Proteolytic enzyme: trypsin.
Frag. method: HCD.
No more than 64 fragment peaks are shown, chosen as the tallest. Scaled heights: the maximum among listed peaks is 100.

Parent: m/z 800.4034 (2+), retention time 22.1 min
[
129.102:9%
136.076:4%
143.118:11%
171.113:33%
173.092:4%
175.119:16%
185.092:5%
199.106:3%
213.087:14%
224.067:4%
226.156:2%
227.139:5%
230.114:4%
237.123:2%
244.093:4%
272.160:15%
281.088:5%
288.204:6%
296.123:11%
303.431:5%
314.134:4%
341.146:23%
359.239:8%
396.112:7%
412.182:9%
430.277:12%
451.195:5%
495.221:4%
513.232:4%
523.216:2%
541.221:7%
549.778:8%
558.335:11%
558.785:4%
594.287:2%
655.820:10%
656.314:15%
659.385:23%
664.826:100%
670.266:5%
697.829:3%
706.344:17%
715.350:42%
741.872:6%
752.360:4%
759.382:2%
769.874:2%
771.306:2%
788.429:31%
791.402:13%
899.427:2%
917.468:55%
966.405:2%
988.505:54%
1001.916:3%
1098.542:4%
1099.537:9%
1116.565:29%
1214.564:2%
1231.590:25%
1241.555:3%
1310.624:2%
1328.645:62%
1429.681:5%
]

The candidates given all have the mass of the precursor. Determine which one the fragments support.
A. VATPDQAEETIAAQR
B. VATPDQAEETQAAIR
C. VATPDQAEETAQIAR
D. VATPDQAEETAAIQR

(B)
How many b and y ions does each candidate match? 15 for A, 19 for B, 17 for C and 15 for D.

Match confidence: 0.99
Fragment ions: 143.118 = a2, 171.113 = b2, 173.092 = internal AT, 175.119 = y1, 185.092 = internal PD-CO, 199.106 = internal TP, 213.087 = internal PD, 230.114 = internal TQ, 244.093 = internal DQ, 272.160 = b3, 288.204 = y2, 296.123 = internal TPD-H2O, 314.134 = internal TPD, 341.146 = internal PDQ, 359.239 = y3, 412.182 = internal PDQA, 430.277 = y4, 549.778 = y10-H2O++, 558.335 = y5, 558.785 = y10++, 594.287 = b6-H2O, 655.820 = y12-H2O++, 656.314 = y12-NH3++, 659.385 = y6, 664.826 = y12++, 670.266 = internal PDQAEE, 706.344 = y13-H2O++, 715.350 = y13++, 788.429 = y7, 791.402 = parent-H2O++, 917.468 = y8, 988.505 = y9, 1099.537 = y10-NH3, 1116.565 = y10, 1214.564 = y11-NH3, 1231.590 = y11, 1241.555 = b12, 1310.624 = y12-H2O, 1328.645 = y12, 1429.681 = y13